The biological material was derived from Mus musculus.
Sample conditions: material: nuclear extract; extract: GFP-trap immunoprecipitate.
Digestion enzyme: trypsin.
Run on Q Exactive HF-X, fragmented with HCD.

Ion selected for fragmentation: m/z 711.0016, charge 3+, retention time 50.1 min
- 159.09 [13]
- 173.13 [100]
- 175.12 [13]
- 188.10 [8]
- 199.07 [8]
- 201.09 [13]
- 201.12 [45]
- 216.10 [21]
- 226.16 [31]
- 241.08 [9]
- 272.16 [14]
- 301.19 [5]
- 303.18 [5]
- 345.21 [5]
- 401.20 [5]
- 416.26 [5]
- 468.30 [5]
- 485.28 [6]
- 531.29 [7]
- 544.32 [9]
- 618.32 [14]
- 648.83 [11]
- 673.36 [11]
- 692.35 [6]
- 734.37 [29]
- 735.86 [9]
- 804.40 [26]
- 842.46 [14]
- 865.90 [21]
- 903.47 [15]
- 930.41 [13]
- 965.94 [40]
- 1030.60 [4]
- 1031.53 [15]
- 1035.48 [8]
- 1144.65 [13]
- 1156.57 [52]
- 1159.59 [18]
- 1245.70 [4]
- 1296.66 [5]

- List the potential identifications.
  SLAEMESSHQQVMEQLQR [very strong]

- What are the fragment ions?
  y1 = 175.12, y2 = 303.18, y3 = 416.26, y4 = 544.32, y5 = 673.36, y6 = 804.40, y7 = 903.47, y8 = 1031.53, y9 = 1159.59, y10 = 1296.66, y10++ = 648.83, y11++ = 692.35, y12++ = 735.86, y14++ = 865.90, y16++ = 965.94, b2 = 201.12, b3 = 272.16, b4 = 401.20, a2 = 173.13, AE internal = 201.09

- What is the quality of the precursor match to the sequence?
  The error is -0.2 ppm, given a calculated m/z of 711.0017.

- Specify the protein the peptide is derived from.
  TRIO and F-actin-binding protein (Triobp, Q99KW3), residues 1764 to 1781.

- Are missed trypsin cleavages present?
  No missed cleavages.